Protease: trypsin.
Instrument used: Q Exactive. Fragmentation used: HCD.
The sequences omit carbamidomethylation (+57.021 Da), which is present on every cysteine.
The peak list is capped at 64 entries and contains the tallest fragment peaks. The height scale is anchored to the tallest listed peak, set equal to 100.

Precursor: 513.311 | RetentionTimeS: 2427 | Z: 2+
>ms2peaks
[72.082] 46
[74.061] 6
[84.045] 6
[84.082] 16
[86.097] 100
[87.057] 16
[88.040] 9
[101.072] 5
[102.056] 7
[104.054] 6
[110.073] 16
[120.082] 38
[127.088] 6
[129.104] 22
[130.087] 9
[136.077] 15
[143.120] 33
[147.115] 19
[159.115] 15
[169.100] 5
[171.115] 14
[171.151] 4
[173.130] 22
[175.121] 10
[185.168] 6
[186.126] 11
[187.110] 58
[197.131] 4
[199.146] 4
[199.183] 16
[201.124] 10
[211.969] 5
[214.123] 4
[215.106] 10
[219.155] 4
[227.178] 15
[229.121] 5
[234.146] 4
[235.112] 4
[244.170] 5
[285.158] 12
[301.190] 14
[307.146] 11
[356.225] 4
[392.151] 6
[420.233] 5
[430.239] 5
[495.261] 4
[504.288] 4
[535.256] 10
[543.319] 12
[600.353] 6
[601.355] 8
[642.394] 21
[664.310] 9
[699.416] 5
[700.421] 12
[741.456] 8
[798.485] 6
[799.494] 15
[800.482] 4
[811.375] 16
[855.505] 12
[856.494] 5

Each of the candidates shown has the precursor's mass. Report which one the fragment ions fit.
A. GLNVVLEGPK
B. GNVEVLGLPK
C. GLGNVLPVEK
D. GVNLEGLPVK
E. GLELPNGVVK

Best fit: A
Number of matched b and y ions: 9 for A, 2 for B, 4 for C, 2 for D and 3 for E.

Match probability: 99%
Fragment ions:
Imm-V 72.082
Imm-E-H2O 84.045
Imm-K-NH3 84.082
Imm-L/I 86.097
Imm-N 87.057
Imm-E 102.056
y1-H2O 129.104
y1-NH3 130.087
a2 143.120
y1 147.115
b2 171.115
y2 244.170
b3 285.158
y3 301.190
y4 430.239
y5 543.319
y6 642.394
y7 741.456
y8 855.505